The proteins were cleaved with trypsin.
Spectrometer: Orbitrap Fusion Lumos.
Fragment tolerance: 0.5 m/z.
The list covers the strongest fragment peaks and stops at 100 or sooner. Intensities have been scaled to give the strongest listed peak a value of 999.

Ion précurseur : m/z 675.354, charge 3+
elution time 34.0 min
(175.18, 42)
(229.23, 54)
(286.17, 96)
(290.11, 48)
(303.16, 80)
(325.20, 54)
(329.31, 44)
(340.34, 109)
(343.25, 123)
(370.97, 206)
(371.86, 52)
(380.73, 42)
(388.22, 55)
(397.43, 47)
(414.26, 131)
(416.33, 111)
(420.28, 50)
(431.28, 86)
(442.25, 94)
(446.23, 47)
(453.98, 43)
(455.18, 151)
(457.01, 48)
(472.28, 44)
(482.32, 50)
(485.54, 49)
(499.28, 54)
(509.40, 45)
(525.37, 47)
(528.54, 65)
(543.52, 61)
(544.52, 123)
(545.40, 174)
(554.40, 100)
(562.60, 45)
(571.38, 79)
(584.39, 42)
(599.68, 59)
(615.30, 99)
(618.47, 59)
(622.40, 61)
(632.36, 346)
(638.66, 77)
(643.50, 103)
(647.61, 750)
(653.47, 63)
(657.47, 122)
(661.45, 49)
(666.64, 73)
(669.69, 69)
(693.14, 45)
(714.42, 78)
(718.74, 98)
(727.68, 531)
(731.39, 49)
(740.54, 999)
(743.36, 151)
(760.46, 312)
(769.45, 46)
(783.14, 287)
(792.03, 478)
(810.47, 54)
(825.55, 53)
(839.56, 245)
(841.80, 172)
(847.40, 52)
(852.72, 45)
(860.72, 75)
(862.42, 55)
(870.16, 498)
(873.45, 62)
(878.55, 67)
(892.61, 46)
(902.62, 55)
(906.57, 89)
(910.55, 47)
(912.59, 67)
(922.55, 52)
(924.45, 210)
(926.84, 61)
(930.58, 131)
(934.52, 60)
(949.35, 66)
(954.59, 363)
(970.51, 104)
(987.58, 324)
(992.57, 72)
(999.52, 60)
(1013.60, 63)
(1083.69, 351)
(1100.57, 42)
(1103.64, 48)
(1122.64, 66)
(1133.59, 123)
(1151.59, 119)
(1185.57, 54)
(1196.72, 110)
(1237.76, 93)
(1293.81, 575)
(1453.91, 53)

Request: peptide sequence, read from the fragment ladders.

The precursor ion (m/z 675.354, charge 3+) has a neutral mass of 2023.040 Da.

y series, read from the C-terminus, starting from water plus a proton (19.018):
y1 175.18: +156.16 = R
y2 303.16: +127.98 = K/Q
y3 431.28: +128.12 = K/Q
y4 544.52: +113.24 = L/I
y5 643.50: +98.98 = V
y6 740.54: +97.04 = P
y7 839.56: +99.02 = V
y8 954.59: +115.03 = D
y9 1083.69: +129.10 = E
y10 1196.72: +113.03 = L/I
y11 1293.81: +97.09 = P
y12 1453.91: +160.10 = C(+57.02)
Delta mass, final y ion to intact peptide (MH+): 570.14 = an unresolved gap

b ladder, read from the N-terminal end, beginning with a proton (1.007):
b 286.17: +285.16 = a gap that fits E + R, or V + W (order open)
b 343.25: +57.08 = G
b 442.25: +99.00 = V
b 571.38: +129.13 = E
b 731.39: +160.01 = C(+57.02)
b 1185.57: +454.18 = an unresolved gap

From these steps alone: <gap 285.16>GVEC(cam)PLEDVPVL(K/Q)(K/Q)R. Mass does not tell L from I, so L stands for either.

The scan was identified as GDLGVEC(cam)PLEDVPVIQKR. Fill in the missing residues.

GDL accounts for the 285.16 gap (calc. 285.132).
Total: 2023.041 Da calculated, 2023.040 Da from the precursor.

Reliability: 0.99
Marked peaks:
| m/z | ion |
|---|---|
| 175.18 | y1 |
| 303.16 | y2 |
| 431.28 | y3 |
| 544.52 | y4 |
| 643.50 | y5 |
| 740.54 | y6 |
| 370.97 | y6^2 |
| 839.56 | y7 |
| 954.59 | y8 |
| 1083.69 | y9 |
| 1196.72 | y10 |
| 1293.81 | y11 |
| 647.61 | y11^2 |
| 1453.91 | y12 |
| 727.68 | y12^2 |
| 792.03 | y13^2 |
| 841.80 | y14^2 |
| 870.16 | y15^2 |
| 286.17 | b3 |
| 343.25 | b4 |
| 442.25 | b5 |
| 571.38 | b6 |
| 731.39 | b7 |
| 1185.57 | b11 |
| 783.14 | y13-H2O^2 |
| 325.20 | b4-H2O |
| 810.47 | b8-H2O |
| 414.26 | y3-NH3 or a5 |